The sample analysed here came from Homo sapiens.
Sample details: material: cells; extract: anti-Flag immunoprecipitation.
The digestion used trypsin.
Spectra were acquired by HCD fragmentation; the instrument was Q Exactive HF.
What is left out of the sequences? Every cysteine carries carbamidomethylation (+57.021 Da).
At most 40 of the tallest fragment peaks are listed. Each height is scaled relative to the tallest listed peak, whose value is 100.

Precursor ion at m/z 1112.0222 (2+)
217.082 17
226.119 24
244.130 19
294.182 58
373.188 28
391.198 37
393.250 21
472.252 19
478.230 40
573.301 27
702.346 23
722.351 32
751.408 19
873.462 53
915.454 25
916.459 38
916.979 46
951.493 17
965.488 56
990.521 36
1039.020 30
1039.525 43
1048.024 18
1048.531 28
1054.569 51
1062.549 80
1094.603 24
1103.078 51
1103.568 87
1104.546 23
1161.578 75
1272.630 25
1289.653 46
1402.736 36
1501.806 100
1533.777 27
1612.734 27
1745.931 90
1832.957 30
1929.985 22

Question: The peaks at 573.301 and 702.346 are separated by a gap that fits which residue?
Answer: The separation is 129.045, consistent with glutamate (E) at residue mass 129.043.

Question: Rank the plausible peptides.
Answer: SESQEEMLQVFNVETHTSK
Conf.: very strong, 99%
Other candidates: none close

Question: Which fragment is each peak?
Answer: 472.252 = y4; 573.301 = y5; 702.346 = y6; 915.454 = y8; 1289.653 = y11; 1402.736 = y12; 1533.777 = y13; 217.082 = b2; 1272.630 = y11-17; 373.188 = int MLQ

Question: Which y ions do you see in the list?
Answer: y4, y5, y6, y8, y11, y12 and y13.

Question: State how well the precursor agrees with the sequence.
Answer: The m/z calculates to 1112.0153, so the error is +6.2 ppm.

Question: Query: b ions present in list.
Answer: b2.

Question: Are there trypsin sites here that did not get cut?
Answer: There are none.